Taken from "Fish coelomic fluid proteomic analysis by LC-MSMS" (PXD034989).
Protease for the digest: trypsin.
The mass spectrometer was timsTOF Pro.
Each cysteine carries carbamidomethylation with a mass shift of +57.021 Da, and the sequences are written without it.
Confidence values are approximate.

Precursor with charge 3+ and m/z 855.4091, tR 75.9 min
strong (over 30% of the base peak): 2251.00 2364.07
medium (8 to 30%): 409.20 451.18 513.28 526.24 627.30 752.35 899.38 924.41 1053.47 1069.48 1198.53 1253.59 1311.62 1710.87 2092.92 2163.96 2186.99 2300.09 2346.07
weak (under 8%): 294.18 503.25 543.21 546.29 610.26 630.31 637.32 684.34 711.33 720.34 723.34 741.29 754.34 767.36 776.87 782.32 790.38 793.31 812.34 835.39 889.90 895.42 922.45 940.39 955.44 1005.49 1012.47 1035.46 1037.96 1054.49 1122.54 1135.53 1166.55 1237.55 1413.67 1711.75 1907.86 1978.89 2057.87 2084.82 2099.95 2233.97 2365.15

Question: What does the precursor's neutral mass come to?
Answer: It comes to 2563.205 Da, via (m/z − 1.00728) × 3.

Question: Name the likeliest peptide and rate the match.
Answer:
1) TVLSANAEHMAQIEGLM(ox)DDIDFK (99%)

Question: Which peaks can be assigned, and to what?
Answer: 294.18 [y2] | 409.20 [y3] | 526.24 [y9-H2O²⁺] | 627.30 [b12²⁺] | 637.32 [y5] | 711.33 [y12-H2O²⁺] | 720.34 [y12²⁺] | 752.35 [y6] | 776.87 [b15²⁺] | 889.90 [y15²⁺] | 899.38 [y7] | 955.44 [b18-H2O²⁺] | 1012.47 [y8] | 1037.96 [y18-H2O²⁺] | 1054.49 [b10] | 1069.48 [y9] | 1198.53 [y10] | 1253.59 [b12] | 1311.62 [y11] | 1907.86 [y16] | 1978.89 [y17] | 2092.92 [y18] | 2099.95 [y19-CH4SO] | 2163.96 [y19] | 2186.99 [y20-CH4SO] | 2233.97 [y20-NH3] | 2251.00 [y20] | 2300.09 [y21-CH4SO] | 2346.07 [y21-H2O] | 2364.07 [y21]

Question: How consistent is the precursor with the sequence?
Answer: Theory gives m/z 855.4051; the error is then +4.7 ppm.

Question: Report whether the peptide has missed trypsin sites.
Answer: Zero.

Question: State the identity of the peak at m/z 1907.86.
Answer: Identity of m/z 1907.86: y16 - the last 16 residues (EHMAQIEGLMDDIDFK), charge 1+.